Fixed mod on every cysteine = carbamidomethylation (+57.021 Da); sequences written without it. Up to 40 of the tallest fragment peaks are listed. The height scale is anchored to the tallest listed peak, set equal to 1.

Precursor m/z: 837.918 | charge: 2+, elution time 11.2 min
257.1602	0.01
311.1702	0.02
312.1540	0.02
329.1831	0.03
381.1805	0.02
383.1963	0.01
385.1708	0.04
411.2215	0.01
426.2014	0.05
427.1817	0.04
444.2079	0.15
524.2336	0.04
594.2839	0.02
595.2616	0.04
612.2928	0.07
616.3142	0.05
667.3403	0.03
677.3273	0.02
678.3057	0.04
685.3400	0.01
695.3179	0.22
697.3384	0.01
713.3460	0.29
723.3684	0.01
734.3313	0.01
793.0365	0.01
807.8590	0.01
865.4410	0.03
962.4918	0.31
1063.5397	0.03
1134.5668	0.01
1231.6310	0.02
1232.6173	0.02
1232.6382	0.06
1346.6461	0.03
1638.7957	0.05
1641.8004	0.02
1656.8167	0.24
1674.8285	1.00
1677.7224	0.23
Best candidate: QTVDPATPPTGQAYTK, probability 99%
Modified residues: none; Molecular formula: C73H115N19O26; Calculated mass: 1673.8261 Da; Bond coverage: 9 of 15; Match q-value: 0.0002; Specificity: one end was not made by the enzyme
What each peak is:
b3-H2O	311.1702
b3-NH3	312.1540
b3	329.1831
internal DPAT	385.1708
y3	411.2215
b4-H2O	426.2014
b4-NH3	427.1817
b4	444.2079
b5-NH3	524.2336
b6-H2O	594.2839
b6-NH3	595.2616
b6	612.2928
y12++	616.3142
y6	667.3403
b7	713.3460
y14++	723.3684
y8	865.4410
y9	962.4918
y10	1063.5397
y11	1134.5668
y12	1231.6310
y13	1346.6461
p	1674.8285

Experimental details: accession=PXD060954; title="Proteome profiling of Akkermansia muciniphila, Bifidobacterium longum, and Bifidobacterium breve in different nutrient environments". The sample material stems from Akkermansia muciniphila ATCC BAA-835. Recorded for this sample: strain: ATCC BAA-835; treatment: monoculture; medium: BHI base medium; material: cell pellet; time: 24 h. Peptides were produced with trypsin as the protease. Acquisition instrument: timsTOF Pro.